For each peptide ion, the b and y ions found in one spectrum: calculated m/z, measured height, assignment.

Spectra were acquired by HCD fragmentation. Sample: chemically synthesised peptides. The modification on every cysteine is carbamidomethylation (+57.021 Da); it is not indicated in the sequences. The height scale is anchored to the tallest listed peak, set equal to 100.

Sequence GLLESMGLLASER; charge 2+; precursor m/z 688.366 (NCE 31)
171.11	28 [b2]
175.12	29 [y1]
284.20	27 [b3]
304.16	4 [y2]
391.19	20 [y3]
413.24	7 [b4]
462.23	36 [y4]
575.31	39 [y5]
603.31	4 [y11^2+]
631.31	5 [b6]
659.86	3 [y12^2+]
688.40	100 [y6]
745.42	91 [y7]
801.42	3 [b8]
876.46	41 [y8]
963.49	89 [y9]
1092.54	60 [y10]
1205.62	11 [y11]

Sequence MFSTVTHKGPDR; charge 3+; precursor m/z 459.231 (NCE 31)
175.12	24 [y1]
279.12	10 [b2]
286.66	2 [y5^2+]
355.19	15 [y6^2+]
366.15	2 [b3]
387.20	6 [y3]
405.71	19 [y7^2+]
444.22	49 [y4]
455.25	11 [y8^2+]
505.77	21 [y9^2+]
549.29	100 [y10^2+]
572.32	31 [y5]
622.82	68 [y11^2+]
709.37	21 [y6]
810.42	26 [y7]
909.49	8 [y8]
1010.54	3 [y9]
1086.54	1 [b10]

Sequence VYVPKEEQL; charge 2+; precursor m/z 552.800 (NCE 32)
132.10	9 [y1]
260.16	39 [y2]
263.14	95 [b2]
294.18	7 [b5^2+]
362.21	9 [b3]
372.20	5 [y6^2+]
389.20	10 [y3]
421.73	2 [y7^2+]
423.22	15 [b7^2+]
459.26	6 [b4]
487.25	23 [b8^2+]
518.25	2 [y4]
587.36	15 [b5]
646.34	7 [y5]
716.40	14 [b6]
743.39	100 [y6]
842.46	36 [y7]
845.44	41 [b7]
973.50	3 [b8]
1005.53	5 [y8]

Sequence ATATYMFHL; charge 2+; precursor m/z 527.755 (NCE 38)
132.10	11 [y1]
173.09	38 [b2]
269.16	100 [y2]
416.23	25 [y3]
547.27	22 [y4]
710.33	20 [y5]
811.38	11 [y6]
882.42	9 [y7]

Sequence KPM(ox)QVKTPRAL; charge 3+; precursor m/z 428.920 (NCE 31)
132.10	2 [y1]
203.14	2 [y2]
226.15	4 [b2]
228.65	9 [y4^2+]
279.17	2 [y5^2+]
359.24	4 [y3]
415.23	3 [b7^2+]
456.29	100 [y4]
456.78	5 [y8^2+]
501.25	7 [b4]
530.30	16 [y9^2+]
557.34	75 [y5]
578.83	68 [y10^2+]
600.32	12 [b5]
685.44	45 [y6]
728.41	3 [b6]
784.50	17 [y7]
912.56	22 [y8]